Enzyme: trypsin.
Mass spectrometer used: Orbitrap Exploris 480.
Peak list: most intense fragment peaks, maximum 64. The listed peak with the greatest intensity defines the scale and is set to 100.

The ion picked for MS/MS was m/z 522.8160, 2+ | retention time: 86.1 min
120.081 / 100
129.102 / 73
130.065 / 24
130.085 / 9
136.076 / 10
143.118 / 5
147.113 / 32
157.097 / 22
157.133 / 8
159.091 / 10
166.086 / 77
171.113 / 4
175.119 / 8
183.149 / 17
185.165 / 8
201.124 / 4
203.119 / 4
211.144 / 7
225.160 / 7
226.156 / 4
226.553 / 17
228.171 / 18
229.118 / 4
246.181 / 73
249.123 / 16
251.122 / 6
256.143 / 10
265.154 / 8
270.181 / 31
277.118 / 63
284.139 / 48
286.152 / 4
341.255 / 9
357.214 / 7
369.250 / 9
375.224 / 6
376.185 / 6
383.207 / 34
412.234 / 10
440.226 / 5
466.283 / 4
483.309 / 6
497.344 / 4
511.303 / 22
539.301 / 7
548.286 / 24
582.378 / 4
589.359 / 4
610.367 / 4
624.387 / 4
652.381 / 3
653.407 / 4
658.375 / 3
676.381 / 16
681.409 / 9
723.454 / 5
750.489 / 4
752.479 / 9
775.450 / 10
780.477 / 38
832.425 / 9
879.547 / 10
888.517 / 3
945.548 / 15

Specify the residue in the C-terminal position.
F = phenylalanine.

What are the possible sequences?
VGLVKPWVF (0.99)

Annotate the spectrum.
y1 = 166.09; y2 = 265.15; y4 = 548.29; y5 = 676.38; y6 = 775.45; y8 = 945.55; b2 = 157.10; b3 = 270.18; b4 = 369.25; b5 = 497.34; b7 = 780.48; b8 = 879.55; a2 = 129.10; a4 = 341.26; a7 = 752.48; internal-GL-CO = 143.12; internal-GL = 171.11; internal-KP = 226.16; internal-VK = 228.17; internal-PW-CO = 256.14; internal-PW = 284.14; internal-WV = 286.15; internal-PWV = 383.21; internal-KPW = 412.23; internal-VKPW = 511.30; Imm-F = 120.08; Imm-W = 159.09

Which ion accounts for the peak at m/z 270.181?
The signal at m/z 270.181 is annotated b3: the first 3 residues (VGL), charge 1+.

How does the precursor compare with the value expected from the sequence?
The error is +0.6 ppm relative to the theoretical m/z of 522.8157.